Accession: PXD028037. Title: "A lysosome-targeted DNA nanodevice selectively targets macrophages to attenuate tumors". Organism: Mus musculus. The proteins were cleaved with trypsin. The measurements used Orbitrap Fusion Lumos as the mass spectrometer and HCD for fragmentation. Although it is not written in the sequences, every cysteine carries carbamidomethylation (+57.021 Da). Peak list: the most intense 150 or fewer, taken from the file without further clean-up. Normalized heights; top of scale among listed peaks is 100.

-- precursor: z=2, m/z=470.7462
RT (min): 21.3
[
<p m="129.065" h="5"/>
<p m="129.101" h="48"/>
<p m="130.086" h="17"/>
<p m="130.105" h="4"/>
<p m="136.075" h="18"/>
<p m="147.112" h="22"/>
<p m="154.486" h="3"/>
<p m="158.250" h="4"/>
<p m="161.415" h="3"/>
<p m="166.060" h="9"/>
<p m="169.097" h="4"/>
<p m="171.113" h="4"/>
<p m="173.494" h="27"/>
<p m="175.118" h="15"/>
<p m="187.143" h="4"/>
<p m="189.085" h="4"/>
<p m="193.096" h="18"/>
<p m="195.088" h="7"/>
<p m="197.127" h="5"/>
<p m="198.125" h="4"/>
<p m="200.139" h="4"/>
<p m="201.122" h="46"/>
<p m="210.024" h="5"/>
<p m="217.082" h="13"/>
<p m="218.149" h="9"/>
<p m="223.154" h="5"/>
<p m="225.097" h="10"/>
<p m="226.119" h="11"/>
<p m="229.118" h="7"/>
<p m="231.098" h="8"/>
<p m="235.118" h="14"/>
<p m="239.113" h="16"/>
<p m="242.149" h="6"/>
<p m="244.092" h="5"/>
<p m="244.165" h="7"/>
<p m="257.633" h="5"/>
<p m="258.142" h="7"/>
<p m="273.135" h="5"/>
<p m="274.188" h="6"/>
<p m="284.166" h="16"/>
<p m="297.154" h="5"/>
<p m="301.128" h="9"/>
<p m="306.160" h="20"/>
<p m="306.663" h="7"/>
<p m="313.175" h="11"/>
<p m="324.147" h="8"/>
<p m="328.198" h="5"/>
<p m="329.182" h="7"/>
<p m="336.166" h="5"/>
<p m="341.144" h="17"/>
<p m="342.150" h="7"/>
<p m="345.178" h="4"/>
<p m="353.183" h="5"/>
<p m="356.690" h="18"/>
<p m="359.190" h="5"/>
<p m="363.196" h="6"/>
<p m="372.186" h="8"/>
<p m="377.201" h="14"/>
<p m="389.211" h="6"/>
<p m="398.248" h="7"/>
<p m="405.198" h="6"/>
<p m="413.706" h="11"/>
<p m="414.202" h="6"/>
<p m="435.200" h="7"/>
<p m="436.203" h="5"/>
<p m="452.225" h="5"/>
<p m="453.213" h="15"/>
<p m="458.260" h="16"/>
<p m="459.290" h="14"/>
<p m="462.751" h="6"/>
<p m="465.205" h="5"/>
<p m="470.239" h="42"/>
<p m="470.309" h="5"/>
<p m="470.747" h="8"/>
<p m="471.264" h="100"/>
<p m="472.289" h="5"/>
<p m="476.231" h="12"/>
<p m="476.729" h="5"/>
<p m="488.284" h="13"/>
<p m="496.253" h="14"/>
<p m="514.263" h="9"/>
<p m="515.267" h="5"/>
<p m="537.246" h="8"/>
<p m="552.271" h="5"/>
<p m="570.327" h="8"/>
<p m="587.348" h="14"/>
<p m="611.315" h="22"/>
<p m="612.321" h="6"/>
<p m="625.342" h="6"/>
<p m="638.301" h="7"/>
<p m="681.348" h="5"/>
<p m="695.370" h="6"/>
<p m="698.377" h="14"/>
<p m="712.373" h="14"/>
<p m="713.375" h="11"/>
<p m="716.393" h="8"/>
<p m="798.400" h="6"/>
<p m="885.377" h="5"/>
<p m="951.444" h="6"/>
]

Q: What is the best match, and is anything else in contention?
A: DLSHVQNK
Probability: 95%

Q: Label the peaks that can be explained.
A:
129.101 y_1-H2O
130.086 y_1-NH3
130.105 y_1-H2O M+1
147.112 y_1
201.122 a_2
229.118 b_2
313.175 y_5^2
356.690 y_6^2
372.186 y_3-NH3
389.211 y_3
435.200 b_4-H2O
452.225 internal SHVQ
453.213 b_4
470.747 parent^2
488.284 y_4
552.271 b_5
625.342 y_5
712.373 y_6
713.375 y_6 M+1

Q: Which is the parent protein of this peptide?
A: Heterogeneous nuclear ribonucleoprotein Q (Syncrip, Q7TMK9), residues 84 to 91; number of other genes with the same peptide: 1.

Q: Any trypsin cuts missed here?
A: No missed sites.

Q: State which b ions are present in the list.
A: b2, b4 and b5.